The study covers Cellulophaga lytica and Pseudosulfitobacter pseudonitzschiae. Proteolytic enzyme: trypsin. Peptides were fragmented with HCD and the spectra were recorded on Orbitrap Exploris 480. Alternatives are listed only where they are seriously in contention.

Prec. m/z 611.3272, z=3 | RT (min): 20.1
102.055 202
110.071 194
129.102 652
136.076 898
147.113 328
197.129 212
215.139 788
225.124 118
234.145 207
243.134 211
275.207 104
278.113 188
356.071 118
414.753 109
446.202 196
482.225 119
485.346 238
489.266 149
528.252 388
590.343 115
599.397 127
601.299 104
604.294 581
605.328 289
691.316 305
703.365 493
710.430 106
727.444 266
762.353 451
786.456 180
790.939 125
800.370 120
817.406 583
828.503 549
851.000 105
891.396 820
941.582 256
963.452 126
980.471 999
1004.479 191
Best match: NRQEYAELTQNPLKK
How sure: 99%
Mass error: +0.5 ppm; Bond coverage: 9 of 14; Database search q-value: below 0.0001; Organism: Cellulophaga lytica
Matched peaks:
ion	m/z
y1 +K	147.113
y2 +K	275.207
y4 +PL	485.346
y6 +QN	727.444
y7 +T	828.503
y7^2+	414.753
y8 +L	941.582
b4	528.252
b5 +Y	691.316
b6 +A	762.353
b7 +E	891.396
b7^2+	446.202
b8 +L	1004.479
y1-H2O	129.102
parent-H2O^3+	605.328
internal LT-H2O	197.129
internal LT	215.139
imm E	102.055
imm Y	136.076
Probably co-isolated: EIYNVDNEVK (2+), giving b2 243.134, y4 489.266, y5 604.294, y6 703.365, y7 817.406, y8 980.471